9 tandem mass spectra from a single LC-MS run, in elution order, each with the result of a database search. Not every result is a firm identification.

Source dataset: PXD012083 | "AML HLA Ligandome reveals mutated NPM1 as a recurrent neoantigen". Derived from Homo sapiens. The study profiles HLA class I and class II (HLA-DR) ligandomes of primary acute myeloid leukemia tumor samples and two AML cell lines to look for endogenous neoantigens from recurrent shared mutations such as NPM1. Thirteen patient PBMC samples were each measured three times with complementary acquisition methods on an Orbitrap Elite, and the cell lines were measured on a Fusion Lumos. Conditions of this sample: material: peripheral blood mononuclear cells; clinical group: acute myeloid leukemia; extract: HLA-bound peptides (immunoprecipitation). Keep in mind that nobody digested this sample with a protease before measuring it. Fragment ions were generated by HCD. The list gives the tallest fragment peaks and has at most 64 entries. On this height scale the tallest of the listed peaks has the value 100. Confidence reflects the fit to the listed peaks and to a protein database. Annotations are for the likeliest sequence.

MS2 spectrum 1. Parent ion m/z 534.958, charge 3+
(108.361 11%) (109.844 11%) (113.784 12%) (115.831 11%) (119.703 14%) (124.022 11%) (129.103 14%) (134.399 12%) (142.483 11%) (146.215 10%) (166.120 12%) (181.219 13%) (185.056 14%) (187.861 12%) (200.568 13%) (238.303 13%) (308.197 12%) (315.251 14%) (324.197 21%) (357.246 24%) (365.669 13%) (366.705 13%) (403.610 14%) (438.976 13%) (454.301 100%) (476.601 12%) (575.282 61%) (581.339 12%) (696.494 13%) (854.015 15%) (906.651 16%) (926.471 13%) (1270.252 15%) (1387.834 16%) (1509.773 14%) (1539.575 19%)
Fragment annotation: 357.246 (y3); 454.301 (y4); 324.197 (b5^2+); 575.282 (b11^2+); 129.103 (y1-H2O); 308.197 (int(PPL))
Candidate peptides:
- KRKFSAGGDSDPPLK: possible

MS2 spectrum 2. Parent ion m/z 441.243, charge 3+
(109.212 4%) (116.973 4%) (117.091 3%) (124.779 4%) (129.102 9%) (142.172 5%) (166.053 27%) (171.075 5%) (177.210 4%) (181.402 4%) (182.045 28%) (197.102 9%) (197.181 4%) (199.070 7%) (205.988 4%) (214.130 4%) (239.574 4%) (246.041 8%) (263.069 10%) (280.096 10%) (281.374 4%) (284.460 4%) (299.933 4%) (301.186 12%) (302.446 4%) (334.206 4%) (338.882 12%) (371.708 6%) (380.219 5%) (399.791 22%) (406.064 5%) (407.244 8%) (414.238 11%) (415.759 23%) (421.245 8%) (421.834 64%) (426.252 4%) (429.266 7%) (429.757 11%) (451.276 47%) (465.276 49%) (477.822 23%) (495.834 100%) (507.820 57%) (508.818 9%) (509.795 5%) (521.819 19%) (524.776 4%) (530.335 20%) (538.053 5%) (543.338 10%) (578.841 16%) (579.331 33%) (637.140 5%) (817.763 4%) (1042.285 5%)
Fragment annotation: 166.053 (y1); 280.096 (y2); 214.130 (b2); 380.219 (b7^2+); 429.757 (b8^2+); 465.276 (b9^2+); 521.819 (b10^2+); 578.841 (b11^2+); 263.069 (y2-NH3); 197.102 (b2-NH3); 371.708 (b7-NH3^2+); 421.245 (b8-NH3^2+)
Candidate peptides:
- GRFGRKGVAINM[Oxidation]: confident
Formula: C56H96N20O15S

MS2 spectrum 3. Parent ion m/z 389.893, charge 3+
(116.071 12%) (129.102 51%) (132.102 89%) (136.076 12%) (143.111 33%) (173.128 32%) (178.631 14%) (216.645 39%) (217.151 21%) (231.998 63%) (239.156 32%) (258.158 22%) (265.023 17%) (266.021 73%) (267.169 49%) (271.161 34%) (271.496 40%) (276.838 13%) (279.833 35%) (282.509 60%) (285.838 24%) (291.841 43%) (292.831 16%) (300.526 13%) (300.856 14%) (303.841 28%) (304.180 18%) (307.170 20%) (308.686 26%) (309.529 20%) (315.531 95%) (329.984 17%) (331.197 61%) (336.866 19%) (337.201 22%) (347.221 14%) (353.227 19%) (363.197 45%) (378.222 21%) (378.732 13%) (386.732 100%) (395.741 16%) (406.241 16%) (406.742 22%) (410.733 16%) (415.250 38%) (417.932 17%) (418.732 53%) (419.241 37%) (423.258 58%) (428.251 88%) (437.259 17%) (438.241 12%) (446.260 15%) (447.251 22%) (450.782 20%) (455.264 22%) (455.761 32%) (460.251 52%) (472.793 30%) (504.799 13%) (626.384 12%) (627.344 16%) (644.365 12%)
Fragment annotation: 132.102 (y1); 304.180 (y5^2+); 418.732 (b6^2+); 644.365 (b5-CH4SO); 460.251 (b7-H2O^2+)
Candidate peptides:
- RRFTM[Oxidation]KTVL: possible

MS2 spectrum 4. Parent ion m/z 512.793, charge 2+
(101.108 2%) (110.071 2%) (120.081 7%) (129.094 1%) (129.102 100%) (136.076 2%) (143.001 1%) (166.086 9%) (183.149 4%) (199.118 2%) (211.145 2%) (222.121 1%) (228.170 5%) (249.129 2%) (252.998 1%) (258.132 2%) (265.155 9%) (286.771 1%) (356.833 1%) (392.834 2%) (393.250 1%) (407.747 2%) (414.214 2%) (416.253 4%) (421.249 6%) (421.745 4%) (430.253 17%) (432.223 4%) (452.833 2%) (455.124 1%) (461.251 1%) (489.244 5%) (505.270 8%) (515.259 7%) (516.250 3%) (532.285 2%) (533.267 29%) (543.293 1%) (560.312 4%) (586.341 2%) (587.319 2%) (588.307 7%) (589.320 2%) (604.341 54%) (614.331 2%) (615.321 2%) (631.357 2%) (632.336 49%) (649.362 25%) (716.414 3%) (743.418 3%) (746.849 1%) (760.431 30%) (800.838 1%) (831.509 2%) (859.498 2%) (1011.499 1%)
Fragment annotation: 166.086 (y1); 265.155 (y2); 393.250 (y3); 432.223 (b4); 533.267 (b5); 632.336 (b6); 760.431 (b7); 859.498 (b8); 430.253 (b8^2+); 414.214 (b4-H2O); 515.259 (b5-H2O); 258.132 (b5-H2O^2+); 614.331 (b6-H2O); 421.249 (b8-H2O^2+); 505.270 (a5); 604.341 (a6); 831.509 (a8); 228.170 (int(VK)); 101.108 (imm. K); 120.081 (imm. F)
Candidate peptides:
- RSSTTVKVF: confident
Formula: C45H77N13O14

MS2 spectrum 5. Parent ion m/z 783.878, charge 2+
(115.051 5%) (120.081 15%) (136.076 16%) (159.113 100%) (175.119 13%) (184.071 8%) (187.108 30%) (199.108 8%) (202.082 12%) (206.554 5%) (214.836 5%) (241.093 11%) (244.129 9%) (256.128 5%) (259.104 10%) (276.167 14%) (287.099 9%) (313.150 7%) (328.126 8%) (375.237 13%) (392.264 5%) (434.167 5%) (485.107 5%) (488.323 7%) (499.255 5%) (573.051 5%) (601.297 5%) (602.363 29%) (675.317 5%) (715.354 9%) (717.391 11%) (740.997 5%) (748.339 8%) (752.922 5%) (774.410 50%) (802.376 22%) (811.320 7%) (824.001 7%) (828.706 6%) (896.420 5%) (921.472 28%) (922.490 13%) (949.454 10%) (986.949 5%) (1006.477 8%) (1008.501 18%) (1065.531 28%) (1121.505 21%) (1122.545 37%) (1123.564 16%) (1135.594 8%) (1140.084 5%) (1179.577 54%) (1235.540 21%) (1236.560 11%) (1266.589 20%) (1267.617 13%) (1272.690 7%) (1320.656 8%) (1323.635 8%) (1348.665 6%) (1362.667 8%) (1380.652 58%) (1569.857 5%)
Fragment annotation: none made
Candidate peptides: not identified

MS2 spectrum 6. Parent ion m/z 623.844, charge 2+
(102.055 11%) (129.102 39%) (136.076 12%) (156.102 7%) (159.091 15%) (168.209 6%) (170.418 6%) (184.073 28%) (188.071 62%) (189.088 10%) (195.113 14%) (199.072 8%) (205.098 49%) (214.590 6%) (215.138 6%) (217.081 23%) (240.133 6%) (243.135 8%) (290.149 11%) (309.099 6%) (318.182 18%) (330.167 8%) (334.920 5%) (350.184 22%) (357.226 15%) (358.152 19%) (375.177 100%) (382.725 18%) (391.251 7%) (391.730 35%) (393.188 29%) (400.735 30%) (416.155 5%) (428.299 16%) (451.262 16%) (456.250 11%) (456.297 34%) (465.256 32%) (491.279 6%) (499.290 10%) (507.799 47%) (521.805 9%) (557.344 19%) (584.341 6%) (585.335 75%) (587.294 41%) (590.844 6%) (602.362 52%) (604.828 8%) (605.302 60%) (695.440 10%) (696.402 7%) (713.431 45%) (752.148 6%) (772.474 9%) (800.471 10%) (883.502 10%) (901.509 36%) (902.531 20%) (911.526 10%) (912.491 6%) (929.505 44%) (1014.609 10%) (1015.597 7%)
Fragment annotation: 205.098 (y1); 318.182 (y2); 357.226 (b3); 456.297 (b4); 585.335 (b5); 713.431 (b6); 800.471 (b7); 400.735 (b7^2+); 929.505 (b8); 465.256 (b8^2+); 521.805 (b9^2+); 696.402 (b6-NH3); 391.730 (b7-H2O^2+); 456.250 (b8-H2O^2+); 428.299 (a4); 557.344 (a5); 901.509 (a8); 330.167 (int(SEL)); 102.055 (imm. E); 159.091 (imm. W)
Candidate peptides:
- RSIVEKSELW: confident
Formula: C56H91N15O17

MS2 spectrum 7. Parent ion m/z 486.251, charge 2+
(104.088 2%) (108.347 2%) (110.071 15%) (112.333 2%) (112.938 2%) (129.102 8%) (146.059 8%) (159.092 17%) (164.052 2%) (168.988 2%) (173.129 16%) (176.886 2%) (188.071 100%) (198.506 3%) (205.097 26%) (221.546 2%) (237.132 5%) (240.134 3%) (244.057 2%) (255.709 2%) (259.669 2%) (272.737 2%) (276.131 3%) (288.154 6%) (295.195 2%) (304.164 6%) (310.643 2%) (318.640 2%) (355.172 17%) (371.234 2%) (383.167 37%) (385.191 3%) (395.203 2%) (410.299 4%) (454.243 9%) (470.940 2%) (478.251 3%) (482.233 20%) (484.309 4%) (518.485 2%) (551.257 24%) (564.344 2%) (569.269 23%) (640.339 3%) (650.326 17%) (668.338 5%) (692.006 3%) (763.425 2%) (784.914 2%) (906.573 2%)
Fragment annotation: 205.097 (y1); 304.164 (y2); 383.167 (b4); 482.233 (b5); 569.269 (b6); 668.338 (b7); 551.257 (b6-H2O); 276.131 (b6-H2O^2+); 650.326 (b7-H2O); 355.172 (a4); 454.243 (a5); 640.339 (a7); 237.132 (int(HV)); 395.203 (int(SAHV)); 110.071 (imm. H); 159.092 (imm. W)
Candidate peptides:
- SSAHVSVVW: confident
Formula: C44H66N12O13

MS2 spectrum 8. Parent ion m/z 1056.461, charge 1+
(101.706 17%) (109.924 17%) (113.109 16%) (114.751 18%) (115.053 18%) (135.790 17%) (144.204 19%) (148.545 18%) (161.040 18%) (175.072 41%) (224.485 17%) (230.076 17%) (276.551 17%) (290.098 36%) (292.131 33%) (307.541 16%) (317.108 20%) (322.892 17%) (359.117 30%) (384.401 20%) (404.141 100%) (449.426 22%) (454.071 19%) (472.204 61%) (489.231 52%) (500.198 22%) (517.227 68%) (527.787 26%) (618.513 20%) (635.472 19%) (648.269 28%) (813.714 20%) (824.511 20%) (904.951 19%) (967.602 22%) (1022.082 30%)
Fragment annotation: 175.072 (b2); 290.098 (b3); 404.141 (b4); 517.227 (b5); 648.269 (b6); 292.131 (y2-H2O); 500.198 (b5-NH3); 489.231 (a5); 317.108 (int(SDN))
Candidate peptides:
- SSDNIMVQY: probable
Formula: C44H69N11O17S

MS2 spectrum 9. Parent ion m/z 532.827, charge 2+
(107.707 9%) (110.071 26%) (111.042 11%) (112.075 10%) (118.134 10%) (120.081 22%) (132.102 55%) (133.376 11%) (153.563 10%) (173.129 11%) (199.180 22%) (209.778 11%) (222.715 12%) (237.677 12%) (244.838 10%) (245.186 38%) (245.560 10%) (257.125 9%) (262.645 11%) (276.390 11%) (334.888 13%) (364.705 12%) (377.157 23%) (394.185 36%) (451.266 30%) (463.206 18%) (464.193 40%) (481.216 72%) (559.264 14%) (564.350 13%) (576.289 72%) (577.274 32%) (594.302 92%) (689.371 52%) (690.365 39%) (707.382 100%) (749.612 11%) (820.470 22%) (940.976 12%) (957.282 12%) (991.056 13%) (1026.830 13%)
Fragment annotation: 132.102 (y1); 245.186 (y2); 257.125 (b2); 394.185 (b3); 481.216 (b4); 594.302 (b5); 707.382 (b6); 820.470 (b7); 377.157 (b3-NH3); 463.206 (b4-H2O); 464.193 (b4-NH3); 576.289 (b5-H2O); 577.274 (b5-NH3); 689.371 (b6-H2O); 690.365 (b6-NH3); 451.266 (int(HSIL)); 110.071 (imm. H)
Candidate peptides:
- QQHSILLLL: confident
Formula: C49H85N13O13